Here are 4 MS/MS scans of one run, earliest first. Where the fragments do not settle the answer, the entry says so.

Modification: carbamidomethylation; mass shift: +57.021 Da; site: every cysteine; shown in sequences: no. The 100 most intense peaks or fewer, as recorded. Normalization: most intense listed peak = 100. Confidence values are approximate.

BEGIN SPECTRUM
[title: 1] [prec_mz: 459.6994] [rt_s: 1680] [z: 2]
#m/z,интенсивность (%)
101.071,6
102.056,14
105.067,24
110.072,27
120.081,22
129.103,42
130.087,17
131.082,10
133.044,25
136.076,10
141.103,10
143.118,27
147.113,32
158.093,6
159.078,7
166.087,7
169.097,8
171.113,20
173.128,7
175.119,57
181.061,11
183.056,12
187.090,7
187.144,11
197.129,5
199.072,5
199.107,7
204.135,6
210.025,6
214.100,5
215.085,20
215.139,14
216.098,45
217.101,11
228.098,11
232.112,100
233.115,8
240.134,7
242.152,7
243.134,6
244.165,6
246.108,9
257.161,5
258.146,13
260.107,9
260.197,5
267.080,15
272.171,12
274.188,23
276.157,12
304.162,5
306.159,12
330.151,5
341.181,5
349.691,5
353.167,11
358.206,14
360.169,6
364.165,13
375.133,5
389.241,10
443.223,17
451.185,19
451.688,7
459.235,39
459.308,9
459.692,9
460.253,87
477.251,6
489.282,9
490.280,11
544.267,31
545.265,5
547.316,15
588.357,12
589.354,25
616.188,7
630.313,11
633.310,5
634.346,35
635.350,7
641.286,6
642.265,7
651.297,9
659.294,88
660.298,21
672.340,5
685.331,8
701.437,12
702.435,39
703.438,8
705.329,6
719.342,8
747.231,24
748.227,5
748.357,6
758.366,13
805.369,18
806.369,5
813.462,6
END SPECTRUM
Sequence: CVDTHMR, probability 99%
Precursor mass error: -0.6 ppm | Cleavages seen: 6 of 6 | Precursor neutral mass: 917.384 Da
Fragment ions: immonium H = 110.07; a1 = 133.04; y1-NH3 = 158.09; y1 = 175.12; a2 = 232.11; a2 isotope = 233.12; b2 = 260.11; y2 = 306.16; y5 2+ = 330.15; b3 = 375.13; y3 = 443.22; precursor-NH3 2+ = 451.19; precursor-NH3 2+ isotope = 451.69; y4 = 544.27; y5-H2O = 641.29; y5-NH3 = 642.27; y5 = 659.29; y5 isotope = 660.30; y6 = 758.37

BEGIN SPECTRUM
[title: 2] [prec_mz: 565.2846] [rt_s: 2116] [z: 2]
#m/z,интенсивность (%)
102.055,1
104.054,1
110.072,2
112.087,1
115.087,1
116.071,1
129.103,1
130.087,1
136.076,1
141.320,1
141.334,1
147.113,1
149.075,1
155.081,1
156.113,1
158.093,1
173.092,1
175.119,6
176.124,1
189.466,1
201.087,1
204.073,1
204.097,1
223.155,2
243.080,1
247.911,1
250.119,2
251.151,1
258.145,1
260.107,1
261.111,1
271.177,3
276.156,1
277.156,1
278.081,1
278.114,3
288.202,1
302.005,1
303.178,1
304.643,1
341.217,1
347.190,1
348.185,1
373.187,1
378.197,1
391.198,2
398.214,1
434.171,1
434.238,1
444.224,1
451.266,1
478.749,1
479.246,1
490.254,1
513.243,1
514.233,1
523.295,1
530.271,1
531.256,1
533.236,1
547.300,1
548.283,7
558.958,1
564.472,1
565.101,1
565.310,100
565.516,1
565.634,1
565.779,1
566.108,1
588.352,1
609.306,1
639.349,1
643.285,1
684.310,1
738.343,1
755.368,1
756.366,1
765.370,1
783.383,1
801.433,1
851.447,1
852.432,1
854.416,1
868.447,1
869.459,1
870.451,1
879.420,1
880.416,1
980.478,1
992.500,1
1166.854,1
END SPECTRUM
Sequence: HINTW[Dioxidation]VAEK, probability 70%
Precursor neutral mass: 1128.555 Da
Fragment ions: immonium E = 102.06; immonium H = 110.07; y1-H2O = 129.10; y1-NH3 = 130.09; y1 = 147.11; a2 = 223.16; b2 = 251.15; y2-H2O = 258.15; y2 = 276.16; y3 = 347.19; b5 = 684.31; y6 = 765.37; b6 = 783.38; b7 = 854.42; y7 = 879.42; y7 isotope = 880.42; y8 = 992.50

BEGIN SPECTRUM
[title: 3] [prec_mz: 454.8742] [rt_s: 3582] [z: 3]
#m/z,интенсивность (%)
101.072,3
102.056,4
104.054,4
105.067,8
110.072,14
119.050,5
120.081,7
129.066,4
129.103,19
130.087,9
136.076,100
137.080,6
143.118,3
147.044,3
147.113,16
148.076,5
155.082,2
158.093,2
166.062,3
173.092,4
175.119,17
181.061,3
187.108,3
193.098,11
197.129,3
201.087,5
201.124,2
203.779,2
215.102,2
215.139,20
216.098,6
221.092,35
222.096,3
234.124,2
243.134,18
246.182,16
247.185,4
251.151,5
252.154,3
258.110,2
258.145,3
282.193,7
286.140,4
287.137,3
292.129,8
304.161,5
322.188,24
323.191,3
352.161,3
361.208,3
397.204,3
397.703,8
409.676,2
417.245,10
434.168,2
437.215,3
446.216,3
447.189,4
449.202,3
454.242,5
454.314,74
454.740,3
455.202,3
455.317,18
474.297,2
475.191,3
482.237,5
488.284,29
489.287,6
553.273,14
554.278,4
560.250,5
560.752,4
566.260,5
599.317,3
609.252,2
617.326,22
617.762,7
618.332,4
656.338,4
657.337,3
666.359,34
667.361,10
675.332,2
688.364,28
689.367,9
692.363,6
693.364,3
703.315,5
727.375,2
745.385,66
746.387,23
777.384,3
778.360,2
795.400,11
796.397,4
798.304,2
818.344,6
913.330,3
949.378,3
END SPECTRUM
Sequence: KN[Deamidated]GLMDHEDFR, probability 99%
Precursor mass error: -1.9 ppm | Cleavages seen: 9 of 10 | Precursor neutral mass: 1361.601 Da
Fragment ions: immonium E = 102.06; immonium M = 104.05; immonium H = 110.07; immonium F = 120.08; y1-NH3 = 158.09; y1 = 175.12; y2 = 322.19; y2 isotope = 323.19; y5 2+ = 352.16; b4-NH3 = 397.20; y6 2+ = 409.68; y3 = 437.22; precursor-NH3 3+ = 449.20; y7 2+ = 475.19; y9 2+ = 560.25; y9 2+ isotope = 560.75; y4 = 566.26; y10-NH3 2+ = 609.25; y10 2+ = 617.76; y5 = 703.32; y6 = 818.34; y7 = 949.38

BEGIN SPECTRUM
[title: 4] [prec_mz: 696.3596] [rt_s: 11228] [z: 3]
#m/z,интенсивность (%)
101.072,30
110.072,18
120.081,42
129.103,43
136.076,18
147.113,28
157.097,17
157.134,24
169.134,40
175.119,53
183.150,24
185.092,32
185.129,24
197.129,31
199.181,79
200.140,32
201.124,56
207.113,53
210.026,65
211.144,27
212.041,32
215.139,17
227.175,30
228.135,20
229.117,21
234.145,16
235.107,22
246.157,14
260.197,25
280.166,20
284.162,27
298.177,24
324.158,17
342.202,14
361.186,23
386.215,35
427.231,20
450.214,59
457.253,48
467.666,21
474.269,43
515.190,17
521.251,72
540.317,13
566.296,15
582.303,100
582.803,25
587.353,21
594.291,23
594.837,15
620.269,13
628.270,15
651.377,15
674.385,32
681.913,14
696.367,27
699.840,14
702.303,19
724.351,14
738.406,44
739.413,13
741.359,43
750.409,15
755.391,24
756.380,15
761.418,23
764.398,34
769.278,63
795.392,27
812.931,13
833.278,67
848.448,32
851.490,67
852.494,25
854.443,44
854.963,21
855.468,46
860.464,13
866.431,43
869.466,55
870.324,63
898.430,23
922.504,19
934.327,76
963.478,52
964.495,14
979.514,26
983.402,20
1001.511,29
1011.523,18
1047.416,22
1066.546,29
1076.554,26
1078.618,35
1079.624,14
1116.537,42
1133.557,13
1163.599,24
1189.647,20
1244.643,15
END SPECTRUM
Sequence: SFSGPPEPVLLDSSSILADR, probability 99%
Precursor mass error: -0.6 ppm | Cleavages seen: 12 of 19 | Precursor neutral mass: 2086.057 Da
Fragment ions: immonium F = 120.08; y1 = 175.12; a2 = 207.11; b2 = 235.11; y3 = 361.19; y4 = 474.27; y5 = 587.35; y6 = 674.39; precursor 3+ = 696.37; y7 = 761.42; y8 = 848.45; y16 2+ = 854.96; b9 = 898.43; y9 = 963.48; b10 = 1011.52; y10 = 1076.55; y11 = 1189.65

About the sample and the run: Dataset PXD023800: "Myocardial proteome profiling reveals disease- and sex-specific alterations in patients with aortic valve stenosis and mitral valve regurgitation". Organism of origin: Homo sapiens. Digested with trypsin. How were the ions fragmented? By HCD.